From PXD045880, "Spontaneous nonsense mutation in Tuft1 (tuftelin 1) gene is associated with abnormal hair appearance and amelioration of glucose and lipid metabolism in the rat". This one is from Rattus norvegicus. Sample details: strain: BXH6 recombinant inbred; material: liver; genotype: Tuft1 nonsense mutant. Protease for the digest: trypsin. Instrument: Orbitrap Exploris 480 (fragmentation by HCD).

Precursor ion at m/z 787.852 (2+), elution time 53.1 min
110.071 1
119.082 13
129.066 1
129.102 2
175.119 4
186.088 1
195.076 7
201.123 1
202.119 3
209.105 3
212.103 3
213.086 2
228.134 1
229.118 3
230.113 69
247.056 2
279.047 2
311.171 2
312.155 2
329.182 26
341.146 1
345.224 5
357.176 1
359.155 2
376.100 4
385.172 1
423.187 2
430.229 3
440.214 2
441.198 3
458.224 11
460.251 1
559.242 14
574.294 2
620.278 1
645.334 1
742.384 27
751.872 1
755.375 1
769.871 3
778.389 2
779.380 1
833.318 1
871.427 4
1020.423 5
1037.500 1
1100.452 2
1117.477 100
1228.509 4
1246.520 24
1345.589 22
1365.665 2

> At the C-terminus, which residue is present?
R (arginine).

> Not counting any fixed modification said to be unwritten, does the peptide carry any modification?
Yes. Modification entry: methylthio (MMTS) blocking on C6.

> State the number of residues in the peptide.
14 residues long.

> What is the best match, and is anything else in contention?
{"TQVEPC(mmts)EPANDAVR": "high"}

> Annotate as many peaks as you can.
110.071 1 none
119.082 13 none
129.066 1 none
129.102 2 none
175.119 4 y1
186.088 1 int. AN
195.076 7 none
201.123 1 int. VE-CO
202.119 3 a2
209.105 3 none
212.103 3 b2-H2O
213.086 2 b2-NH3
228.134 1 int. QV
229.118 3 int. VE
230.113 69 b2
247.056 2 int. PC(mmts)
279.047 2 int. C(mmts)E
311.171 2 b3-H2O
312.155 2 b3-NH3
329.182 26 b3
341.146 1 none
345.224 5 y3
357.176 1 int. QVE
359.155 2 none
376.100 4 int. EPC(mmts)
385.172 1 none
423.187 2 none
430.229 3 a4
440.214 2 b4-H2O
441.198 3 b4-NH3
458.224 11 b4
460.251 1 y4
559.242 14 y10 2+
574.294 2 y5
620.278 1 none
645.334 1 y6
742.384 27 y7
751.872 1 none
755.375 1 none
769.871 3 none
778.389 2 none
779.380 1 none
833.318 1 b7
871.427 4 y8
1020.423 5 y9
1037.500 1 none
1100.452 2 y10-NH3
1117.477 100 y10
1228.509 4 y11-H2O
1246.520 24 y11
1345.589 22 y12
1365.665 2 none

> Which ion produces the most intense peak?
mz=1117.477; ion=y10; description=the last 10 residues (PCEPANDAVR), charge 1+